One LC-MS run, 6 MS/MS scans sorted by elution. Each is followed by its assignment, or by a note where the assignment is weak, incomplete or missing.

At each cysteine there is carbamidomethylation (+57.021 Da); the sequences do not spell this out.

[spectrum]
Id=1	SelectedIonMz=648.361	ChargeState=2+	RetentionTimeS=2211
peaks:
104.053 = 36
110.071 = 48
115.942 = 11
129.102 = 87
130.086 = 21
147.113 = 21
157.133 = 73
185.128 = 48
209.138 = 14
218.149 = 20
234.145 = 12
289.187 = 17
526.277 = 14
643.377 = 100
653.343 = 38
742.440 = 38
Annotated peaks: 104.053 -> M immonium; 110.071 -> H immonium; 129.102 -> y1-H2O; 130.086 -> y1-NH3; 147.113 -> y1; 157.133 -> a2; 185.128 -> b2; 218.149 -> y2; 289.187 -> y3; 643.377 -> y7; 653.343 -> b6; 742.440 -> y8
Likeliest peptide: AIMTHVPGTVAAK
Posterior probability: 0.99
Intensity explained: 92%
Cleavages seen: 6 of 12
Stretches of unproven order: A1-I2, M3-H5, P7-V10

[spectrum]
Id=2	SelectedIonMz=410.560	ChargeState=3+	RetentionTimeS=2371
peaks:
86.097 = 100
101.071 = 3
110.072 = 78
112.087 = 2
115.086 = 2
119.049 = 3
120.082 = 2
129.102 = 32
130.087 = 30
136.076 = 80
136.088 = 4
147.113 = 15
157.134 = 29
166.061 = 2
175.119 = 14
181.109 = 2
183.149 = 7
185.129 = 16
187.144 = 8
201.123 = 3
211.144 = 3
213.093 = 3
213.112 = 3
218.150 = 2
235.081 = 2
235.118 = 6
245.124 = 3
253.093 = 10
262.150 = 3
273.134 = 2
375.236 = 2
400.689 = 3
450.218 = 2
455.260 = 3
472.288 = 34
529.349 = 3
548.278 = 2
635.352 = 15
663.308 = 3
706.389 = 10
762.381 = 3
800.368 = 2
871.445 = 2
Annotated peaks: 86.097 -> L/I immonium; 110.072 -> H immonium; 112.087 -> R-NH3 immonium; 129.102 -> y1-H2O; 130.087 -> y1-NH3; 136.076 -> Y immonium; 147.113 -> y1; 157.134 -> int(LA-CO); 185.129 -> int(LA); 201.123 -> y2-NH3; 218.150 -> y2; 235.081 -> b2-H2O; 253.093 -> b2; 400.689 -> b6^2+; 450.218 -> b7^2+; 800.368 -> b6
Likeliest peptide: HDLYRDVLAK
Posterior probability: 0.99
Intensity explained: 74%
Cleavages seen: 5 of 9
Stretches of unproven order: H1-D2, L3-D6

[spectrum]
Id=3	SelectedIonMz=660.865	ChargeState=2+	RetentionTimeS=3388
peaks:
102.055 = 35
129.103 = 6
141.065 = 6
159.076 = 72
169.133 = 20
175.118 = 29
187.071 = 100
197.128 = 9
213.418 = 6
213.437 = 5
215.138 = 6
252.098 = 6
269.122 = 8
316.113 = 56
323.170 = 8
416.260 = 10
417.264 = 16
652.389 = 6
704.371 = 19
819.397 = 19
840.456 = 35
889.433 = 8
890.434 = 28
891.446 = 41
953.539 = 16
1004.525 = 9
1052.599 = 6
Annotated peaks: 175.118 -> y1; 252.098 -> b3-NH3; 269.122 -> b3; 652.389 -> y6; 840.456 -> y8; 953.539 -> y9; 1052.599 -> y10
Likeliest peptide: NGPVLGMHLVGAR
Posterior probability: 0.90
Intensity explained: 18%
Cleavages seen: 5 of 12
Stretches of unproven order: N1-P3, G6-M7, H8-A12

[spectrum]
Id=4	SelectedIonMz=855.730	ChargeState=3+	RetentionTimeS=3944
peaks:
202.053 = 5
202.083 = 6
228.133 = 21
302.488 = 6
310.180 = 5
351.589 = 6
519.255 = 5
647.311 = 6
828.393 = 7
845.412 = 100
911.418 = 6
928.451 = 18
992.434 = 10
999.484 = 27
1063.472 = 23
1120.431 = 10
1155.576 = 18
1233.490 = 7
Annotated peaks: 202.083 -> b3; 228.133 -> int(GGI); 519.255 -> y4; 647.311 -> y5; 828.393 -> y7-NH3; 845.412 -> y7; 928.451 -> y8-CH4SO; 992.434 -> y8; 999.484 -> y9-CH4SO; 1063.472 -> y9; 1120.431 -> b13; 1155.576 -> y11-CH4SO
Likeliest peptide: SGGSTDATEEAGGIIGVAM(ox)PTQQSER
Posterior probability: 0.90
Intensity explained: 88%
Cleavages seen: 7 of 25
Stretches of unproven order: S1-G3, S4-G13, I14-V17, P20-T21, Q23-R26

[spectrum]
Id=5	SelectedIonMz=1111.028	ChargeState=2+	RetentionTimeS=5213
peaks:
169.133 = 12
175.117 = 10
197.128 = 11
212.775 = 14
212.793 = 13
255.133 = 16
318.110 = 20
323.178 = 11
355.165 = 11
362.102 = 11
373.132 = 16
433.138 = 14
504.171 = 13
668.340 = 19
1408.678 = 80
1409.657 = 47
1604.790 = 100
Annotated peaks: 169.133 -> int(PV-CO); 175.117 -> y1; 197.128 -> int(PV); 318.110 -> b3; 362.102 -> int(DMD); 433.138 -> b4; 504.171 -> b5; 668.340 -> y6; 1408.678 -> y13; 1604.790 -> y15
Likeliest peptide: ADMDALPVPEQTGLDYASTAR
Posterior probability: 0.90
Intensity explained: 70%
Cleavages seen: 7 of 20
Stretches of unproven order: A1-M3, P7-V8, P9-D15, Y16-A20

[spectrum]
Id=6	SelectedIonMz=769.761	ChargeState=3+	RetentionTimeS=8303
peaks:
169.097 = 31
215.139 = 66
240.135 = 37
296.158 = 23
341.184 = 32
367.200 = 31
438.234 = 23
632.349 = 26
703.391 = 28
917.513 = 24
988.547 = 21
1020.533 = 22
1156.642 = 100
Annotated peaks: 169.097 -> int(PA); 215.139 -> a2; 240.135 -> int(PAA); 296.158 -> b3-H2O; 367.200 -> b4-H2O; 438.234 -> b5-H2O; 632.349 -> y5; 703.391 -> y6; 917.513 -> y8; 988.547 -> y9; 1020.533 -> b11-H2O; 1156.642 -> y11
Likeliest peptide: ELAAALPDGVTLPAATLAWIASR
Posterior probability: 0.60

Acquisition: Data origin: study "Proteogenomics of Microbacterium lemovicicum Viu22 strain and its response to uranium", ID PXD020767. Material from Microbacterium sp. LEw-1055 was analysed. Conditions of this sample: strain: Viu22. Proteins were proteolysed with trypsin. For these measurements the instrument was Q Exactive HF.